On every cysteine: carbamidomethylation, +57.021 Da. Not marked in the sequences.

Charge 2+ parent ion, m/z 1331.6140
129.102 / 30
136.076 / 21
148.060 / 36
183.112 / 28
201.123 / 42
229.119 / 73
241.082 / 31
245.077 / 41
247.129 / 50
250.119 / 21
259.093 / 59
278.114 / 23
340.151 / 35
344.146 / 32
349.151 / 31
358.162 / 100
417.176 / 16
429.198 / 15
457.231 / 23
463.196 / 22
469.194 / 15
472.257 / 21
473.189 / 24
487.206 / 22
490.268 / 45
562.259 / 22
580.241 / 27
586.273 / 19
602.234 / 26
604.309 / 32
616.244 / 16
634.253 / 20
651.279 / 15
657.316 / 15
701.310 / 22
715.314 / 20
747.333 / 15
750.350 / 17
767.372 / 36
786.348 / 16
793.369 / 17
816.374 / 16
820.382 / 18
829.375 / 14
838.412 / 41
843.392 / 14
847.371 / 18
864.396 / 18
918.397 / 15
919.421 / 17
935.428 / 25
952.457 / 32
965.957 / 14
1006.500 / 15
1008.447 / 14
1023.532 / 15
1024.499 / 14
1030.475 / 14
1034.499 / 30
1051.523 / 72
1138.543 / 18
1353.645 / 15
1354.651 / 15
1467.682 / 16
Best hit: FN[Deamidated]KVNYANVSTNNYALDEVEEVE - probable
Elemental formula: C116H172N28O44
Precursor error: +2.0 ppm
Bond coverage: 11 of 22
Taxon: Pisum sativum
Neutral mass: 2661.213 Da
Stretches of unproven order: F1-V4, T11-N12, Y14-E21
Assignments:
Y immonium	136.076
y_1	148.060
y_2-H2O	229.119
EE-H2O internal	241.082
DE internal	245.077
y_2	247.129
NY-CO internal	250.119
EE internal	259.093
NY internal	278.114
DEV internal	344.146
NYA internal	349.151
y_3-H2O	358.162
STNN internal	417.176
ALDE internal	429.198
LDEV internal	457.231
NYAN internal	463.196
b_4-H2O	472.257
DEVE internal	473.189
y_4-H2O	487.206
b_4	490.268
y_5-H2O	586.273
b_5	604.309
y_6-H2O	715.314
b_6-NH3	750.350
b_6	767.372
b_7	838.412
b_8-NH3	935.428
b_8	952.457
a_9	1023.532
b_9-NH3	1034.499
b_9	1051.523
b_10	1138.543
b_12	1353.645
b_12 iso1	1354.651
b_13	1467.682

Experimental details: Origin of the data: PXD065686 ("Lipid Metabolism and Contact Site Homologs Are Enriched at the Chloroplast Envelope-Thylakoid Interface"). The sample derives from Lathyrus oleraceus. Sample conditions: material: chloroplast membrane fraction; extract: sucrose gradient membrane fraction, in-gel tryptic digest. Enzymatic digestion was performed using trypsin. Instrument used: Orbitrap Eclipse.